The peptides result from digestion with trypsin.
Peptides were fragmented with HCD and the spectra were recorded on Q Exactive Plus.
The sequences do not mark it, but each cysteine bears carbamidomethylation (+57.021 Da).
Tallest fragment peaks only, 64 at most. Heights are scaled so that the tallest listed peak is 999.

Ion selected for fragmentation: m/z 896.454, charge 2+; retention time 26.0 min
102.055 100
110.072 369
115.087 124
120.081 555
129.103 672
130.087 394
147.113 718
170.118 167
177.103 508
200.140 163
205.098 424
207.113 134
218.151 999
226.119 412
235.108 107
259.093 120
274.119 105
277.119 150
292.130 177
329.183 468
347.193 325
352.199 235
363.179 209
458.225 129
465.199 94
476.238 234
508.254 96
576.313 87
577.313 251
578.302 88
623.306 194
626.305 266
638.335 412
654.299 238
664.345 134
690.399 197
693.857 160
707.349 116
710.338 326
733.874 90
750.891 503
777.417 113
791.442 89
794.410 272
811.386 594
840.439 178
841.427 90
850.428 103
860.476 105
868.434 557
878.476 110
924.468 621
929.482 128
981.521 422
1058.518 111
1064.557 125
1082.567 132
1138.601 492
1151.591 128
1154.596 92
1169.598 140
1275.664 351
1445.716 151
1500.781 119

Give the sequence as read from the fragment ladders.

The precursor m/z of 896.454 at charge 2+ translates to a neutral mass of 1790.893 Da.

Beginning at water plus a proton (19.018), read the y ions from the C-terminus:
y1 147.113: +128.095 = K
y2 218.151: +71.038 = A
y3 347.193: +129.042 = E
y4 476.238: +129.045 = E
y5 623.306: +147.068 = F
y6 710.338: +87.032 = S
y7 811.386: +101.048 = T
y8 924.468: +113.082 = L/I
y(n) 1138.601: +214.133 = a gap consistent with L/I + T
y(n) 1275.664: +137.063 = H
y(n) 1500.781: +225.117 = a gap consistent with P + Q
Difference between MH+ and the last y ion: 291.12 = a gap consistent with Q + Y

b series, read from the N-terminus, starting from a proton (1.007):
b2 205.098: +204.091 = a gap consistent with F + G
b3 292.130: +87.032 = S
b(n) 654.299: +362.169 = a stretch of undetermined residues
b(n) 868.434: +214.135 = a gap consistent with L/I + T
b(n) 981.521: +113.087 = L/I
b(n) 1082.567: +101.046 = T
b(n) 1169.598: +87.031 = S
b(n) 1445.716: +276.118 = a gap consistent with E + F
From the last b ion to the whole peptide (MH+ - H2O): 328.17 = a stretch of undetermined residues

From these steps alone: [204.091 Da]S[225.117 Da]H[214.135 Da]LTSFEEAK. L is written for L/I.

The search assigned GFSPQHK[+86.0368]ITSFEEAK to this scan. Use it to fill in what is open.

204.091: GF, 204.090 by calculation
225.117: PQ, 225.111 by calculation
214.135: K[+86.0368], 214.132 by calculation
Peptide mass: 1790.884 Da (calculated).

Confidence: fairly high
Labelled peaks:
ion	m/z
imm. E	102.055
imm. H	110.072
imm. F	120.081
y1-H2O	129.103
y1-NH3	130.087
y1	147.113
a2	177.103
y2-H2O	200.140
b2	205.098
int FS-CO	207.113
y2	218.151
int PQ	226.119
int FS	235.108
int EE	259.093
b3-H2O	274.119
int FE	277.119
b3	292.130
y3-H2O	329.183
y3	347.193
int HK[+86.0368]	352.199
int PQH	363.179
y4-H2O	458.225
int TSFE	465.199
y4	476.238
int PQHK[+86.0368]	577.313
y5	623.306
a6	626.305
y10^2	638.335
b6	654.299
int PQHK[+86.0368]I	690.399
y11-NH3^2	693.857
y6	710.338
y12^2	750.891
int PQHK[+86.0368]IT	791.442
y13^2	794.410
y7	811.386
a7	840.439
b7-H2O	850.428
b7	868.434
y8	924.468
b8	981.521
b9-H2O	1064.557
b9	1082.567
y9	1138.601
b10-H2O	1151.591
b10	1169.598
y10	1275.664
b12	1445.716
y12	1500.781